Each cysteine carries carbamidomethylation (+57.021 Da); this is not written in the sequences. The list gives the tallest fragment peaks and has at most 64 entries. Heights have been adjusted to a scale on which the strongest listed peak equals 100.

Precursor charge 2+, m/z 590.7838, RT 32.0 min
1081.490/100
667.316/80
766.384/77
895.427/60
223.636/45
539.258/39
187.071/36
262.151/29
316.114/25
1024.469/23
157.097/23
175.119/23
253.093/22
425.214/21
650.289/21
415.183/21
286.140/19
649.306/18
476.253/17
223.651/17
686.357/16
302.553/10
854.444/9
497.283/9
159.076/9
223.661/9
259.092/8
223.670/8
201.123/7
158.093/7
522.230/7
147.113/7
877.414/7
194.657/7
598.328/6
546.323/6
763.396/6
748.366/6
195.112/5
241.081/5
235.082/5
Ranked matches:
1. VGEEVQNYSR [0.99]
Modified residues: none; Elemental formula: C49H77N15O19; Calculated mass: 1179.5520 Da; Explained intensity: 75%; Backbone bonds with an ion: 9 of 9; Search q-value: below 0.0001; Order taken from the database: none
Labelled peaks: {"175.119": "y1 +R", "262.151": "y2 +S", "425.214": "y3 +Y", "539.258": "y4 +N", "667.316": "y5 +Q", "766.384": "y6 +V", "895.427": "y7 +E", "1024.469": "y8 +E", "1081.490": "y9 +G", "157.097": "b2 +VG", "286.140": "b3 +E", "415.183": "b4 +E", "158.093": "y1-NH3", "522.230": "y4-NH3", "649.306": "y5-H2O", "650.289": "y5-NH3", "877.414": "y7-H2O", "159.076": "int GE-CO", "187.071": "int GE", "241.081": "int EE-H2O", "259.092": "int EE", "316.114": "int GEE"}

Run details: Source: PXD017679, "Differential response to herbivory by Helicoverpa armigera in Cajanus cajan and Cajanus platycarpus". Species: Cajanus cajan. Leaf proteomes of pod borer susceptible Cajanus cajan and resistant wild relative Cajanus platycarpus are compared after Helicoverpa armigera herbivory. The design likely includes control and herbivore-fed leaves at time points such as 96 h. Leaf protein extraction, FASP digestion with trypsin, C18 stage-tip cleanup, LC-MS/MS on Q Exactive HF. The sample: material: leaf. The proteins had been digested by trypsin. MS/MS acquired on Q Exactive HF.